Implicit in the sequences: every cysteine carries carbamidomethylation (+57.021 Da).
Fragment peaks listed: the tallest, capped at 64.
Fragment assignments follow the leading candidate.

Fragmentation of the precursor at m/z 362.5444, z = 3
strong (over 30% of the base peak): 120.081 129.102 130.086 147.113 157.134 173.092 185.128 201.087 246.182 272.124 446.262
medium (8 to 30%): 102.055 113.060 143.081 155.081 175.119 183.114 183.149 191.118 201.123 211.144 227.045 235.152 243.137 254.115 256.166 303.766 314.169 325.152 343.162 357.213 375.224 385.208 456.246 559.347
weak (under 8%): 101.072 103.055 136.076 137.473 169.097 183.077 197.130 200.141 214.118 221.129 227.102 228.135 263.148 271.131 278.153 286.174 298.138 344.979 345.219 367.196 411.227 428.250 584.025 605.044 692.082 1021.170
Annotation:
- 102.055: E immonium
- 129.102: y1-H2O
- 130.086: y1-NH3
- 143.081: int. AA
- 147.113: y1
- 157.134: a2
- 173.092: int. AE-CO
- 183.077: int. AE-H2O
- 185.128: b2
- 201.087: int. AE
- 246.182: y2
- 254.115: int. AEA-H2O
- 256.166: b3
- 272.124: int. AEA
- 314.169: int. IAE
- 343.162: int. AEAA
- 357.213: y3-H2O
- 367.196: b4-H2O
- 375.224: y3
- 385.208: b4
- 428.250: y4-H2O
- 446.262: y4
- 456.246: b5
- 559.347: y5
Putative peptide: AIAEAALAEVK (99%)
Molecular formula: C48H84N12O16
Calculated monoisotopic mass: 1084.6128 Da
Mass error: -1.3 ppm
Intensity explained: 71%
Bond coverage: 9 of 10
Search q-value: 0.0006
Protein: Protein disulfide-isomerase A6 homolog (CaBP1, Q9V438)
Protein positions: 122-132
Neutral mass: 1084.611 Da
Order taken from the database: A1-I2

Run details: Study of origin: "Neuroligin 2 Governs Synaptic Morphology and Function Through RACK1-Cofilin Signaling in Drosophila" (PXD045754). Organism of origin: Drosophila melanogaster. Conditions of this sample: extract: affinity pull-down. The proteins had been digested by trypsin. Fragmentation by HCD; spectra measured on Q Exactive.